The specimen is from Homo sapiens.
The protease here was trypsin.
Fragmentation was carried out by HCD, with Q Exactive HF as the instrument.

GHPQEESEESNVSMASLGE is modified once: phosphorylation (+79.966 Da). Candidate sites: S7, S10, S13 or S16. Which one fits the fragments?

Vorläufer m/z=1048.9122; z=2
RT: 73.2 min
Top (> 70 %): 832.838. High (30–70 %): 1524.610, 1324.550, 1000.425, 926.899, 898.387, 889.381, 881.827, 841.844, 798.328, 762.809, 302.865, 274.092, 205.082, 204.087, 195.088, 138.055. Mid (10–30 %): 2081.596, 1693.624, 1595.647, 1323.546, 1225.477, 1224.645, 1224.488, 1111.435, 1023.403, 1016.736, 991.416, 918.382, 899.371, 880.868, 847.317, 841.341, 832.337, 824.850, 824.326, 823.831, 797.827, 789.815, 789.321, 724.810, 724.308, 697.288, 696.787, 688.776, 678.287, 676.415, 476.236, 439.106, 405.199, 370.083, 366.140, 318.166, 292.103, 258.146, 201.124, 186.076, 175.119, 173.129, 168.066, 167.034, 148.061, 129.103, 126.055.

b(11) at 1224.488 and b(12) at 1323.546 will fit S13 but will not fit S10. Ion(s) y(4) at 405.199 and y(5) at 476.236: match for S13, no match for S16. It is S13, and not S7, that fits b(9) at 1023.403, b(11) at 1224.488 and b(12) at 1323.546. It sits on S13: GHPQEESEESNVS[Phospho]MASLGE.

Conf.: confident, 98%
Interpreted peaks:
| m/z | ion |
|---|---|
| 148.061 | y(1) |
| 195.088 | b(2) |
| 205.082 | y(2) |
| 258.146 | internal-SLG |
| 318.166 | y(3) |
| 370.083 | internal-S[Phospho]MA |
| 405.199 | y(4) |
| 476.236 | y(5) |
| 678.287 | b(6) |
| 696.787 | b(13)-98^2+ |
| 697.288 | b(13)-98^2+ M+1 |
| 797.827 | b(15)-98^2+ |
| 841.341 | b(16)-98^2+ |
| 1023.403 | b(9) |
| 1224.488 | b(11) |
| 1323.546 | b(12) |